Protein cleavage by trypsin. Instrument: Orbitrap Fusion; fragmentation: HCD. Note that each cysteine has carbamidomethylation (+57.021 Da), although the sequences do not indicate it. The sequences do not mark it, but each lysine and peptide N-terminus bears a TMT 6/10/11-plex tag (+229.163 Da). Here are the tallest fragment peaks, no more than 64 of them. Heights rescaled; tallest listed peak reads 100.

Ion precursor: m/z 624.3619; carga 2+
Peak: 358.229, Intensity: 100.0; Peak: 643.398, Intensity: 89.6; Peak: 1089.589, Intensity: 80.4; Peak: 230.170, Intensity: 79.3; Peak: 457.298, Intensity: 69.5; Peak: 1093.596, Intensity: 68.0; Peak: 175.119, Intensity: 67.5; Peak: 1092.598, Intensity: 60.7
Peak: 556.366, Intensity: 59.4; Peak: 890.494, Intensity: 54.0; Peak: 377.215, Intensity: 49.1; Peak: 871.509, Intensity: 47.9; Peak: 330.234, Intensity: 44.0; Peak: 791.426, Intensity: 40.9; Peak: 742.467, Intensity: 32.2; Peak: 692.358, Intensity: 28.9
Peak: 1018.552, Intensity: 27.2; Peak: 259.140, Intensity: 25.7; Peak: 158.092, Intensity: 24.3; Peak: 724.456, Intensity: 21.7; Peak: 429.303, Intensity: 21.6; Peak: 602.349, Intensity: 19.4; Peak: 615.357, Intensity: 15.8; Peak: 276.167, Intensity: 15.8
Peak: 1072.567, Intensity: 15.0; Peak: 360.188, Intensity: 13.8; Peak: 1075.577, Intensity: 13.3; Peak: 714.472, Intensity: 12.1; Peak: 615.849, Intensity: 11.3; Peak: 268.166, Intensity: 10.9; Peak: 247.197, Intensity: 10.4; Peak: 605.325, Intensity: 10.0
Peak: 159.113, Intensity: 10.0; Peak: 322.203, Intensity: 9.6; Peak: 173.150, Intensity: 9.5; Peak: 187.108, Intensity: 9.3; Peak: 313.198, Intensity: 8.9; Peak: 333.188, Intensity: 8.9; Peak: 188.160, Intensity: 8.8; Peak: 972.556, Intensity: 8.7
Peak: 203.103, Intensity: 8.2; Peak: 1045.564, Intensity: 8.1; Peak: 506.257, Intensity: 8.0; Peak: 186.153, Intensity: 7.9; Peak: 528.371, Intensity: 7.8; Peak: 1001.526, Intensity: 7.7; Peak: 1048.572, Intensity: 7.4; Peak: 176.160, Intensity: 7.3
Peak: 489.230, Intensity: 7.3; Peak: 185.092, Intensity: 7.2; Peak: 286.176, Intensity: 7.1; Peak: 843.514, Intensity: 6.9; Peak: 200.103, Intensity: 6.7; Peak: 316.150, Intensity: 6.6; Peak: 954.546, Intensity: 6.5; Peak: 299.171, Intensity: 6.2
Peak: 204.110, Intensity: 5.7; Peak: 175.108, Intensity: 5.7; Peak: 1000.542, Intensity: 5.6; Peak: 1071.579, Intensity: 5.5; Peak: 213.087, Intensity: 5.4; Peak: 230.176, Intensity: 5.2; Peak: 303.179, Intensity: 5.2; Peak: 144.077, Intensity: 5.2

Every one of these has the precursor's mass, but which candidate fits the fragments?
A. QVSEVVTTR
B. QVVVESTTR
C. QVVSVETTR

C
Match counts for b and y ions: 9 for A, 11 for B and 15 for C.

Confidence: 99%
Peaks accounted for:
b1 358.229
b4 643.398
cleaved tag 230.170
b2 457.298
y1 175.119
b3 556.366
y8 890.494
y3 377.215
b6 871.509
a1 330.234
y7 791.426
b5 742.467
y6 692.358
y2-17 259.140
y1-17 158.092
b5-18 724.456
a2 429.303
prec-18^2 615.357
y2 276.167
y3-17 360.188
a5 714.472
prec-17^2 615.849
internal VVS-18 268.166
y5 605.325
internal VS-28 159.113
internal VS 187.108
b7 972.556
internal TT 203.103
y4 506.257
a3 528.371
y4-17 489.230
internal TT-18 185.092
internal VVS 286.176
a6 843.514
internal SVE 316.150
b7-18 954.546
internal TT-28 175.108